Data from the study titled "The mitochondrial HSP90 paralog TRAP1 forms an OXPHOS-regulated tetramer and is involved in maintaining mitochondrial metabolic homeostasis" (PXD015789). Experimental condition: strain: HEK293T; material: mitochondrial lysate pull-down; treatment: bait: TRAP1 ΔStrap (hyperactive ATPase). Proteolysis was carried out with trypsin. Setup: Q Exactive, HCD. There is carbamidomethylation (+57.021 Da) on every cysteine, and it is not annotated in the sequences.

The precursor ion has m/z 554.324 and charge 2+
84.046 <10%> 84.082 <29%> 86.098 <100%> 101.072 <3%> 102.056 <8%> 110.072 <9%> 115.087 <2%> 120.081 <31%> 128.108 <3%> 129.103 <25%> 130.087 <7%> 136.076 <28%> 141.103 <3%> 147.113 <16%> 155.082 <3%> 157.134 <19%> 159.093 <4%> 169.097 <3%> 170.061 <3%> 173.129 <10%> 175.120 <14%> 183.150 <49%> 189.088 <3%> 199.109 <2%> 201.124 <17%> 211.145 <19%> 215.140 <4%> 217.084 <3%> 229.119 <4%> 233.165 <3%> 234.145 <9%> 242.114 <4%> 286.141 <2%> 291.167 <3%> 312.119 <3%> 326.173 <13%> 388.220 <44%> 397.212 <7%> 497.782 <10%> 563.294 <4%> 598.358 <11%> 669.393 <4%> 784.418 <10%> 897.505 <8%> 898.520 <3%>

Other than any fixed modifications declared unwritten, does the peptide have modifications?
None.

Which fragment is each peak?
84.082 imm. K-17 | 86.098 imm. L/I | 129.103 y1-18 | 130.087 y1-17 | 141.103 internal AP-28 | 147.113 y1 | 155.082 internal PG | 169.097 internal AP | 183.150 a2 | 201.124 internal LD-28 | 211.145 b2 | 229.119 internal LD | 234.145 y2 | 242.114 internal PGS | 291.167 y3 | 326.173 internal PLD | 388.220 y4 | 397.212 internal PLDA | 497.782 y10^2 | 598.358 y6 | 669.393 y7 | 784.418 y8 | 897.505 y9

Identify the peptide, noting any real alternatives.
LPLDAPLPGSK [secure]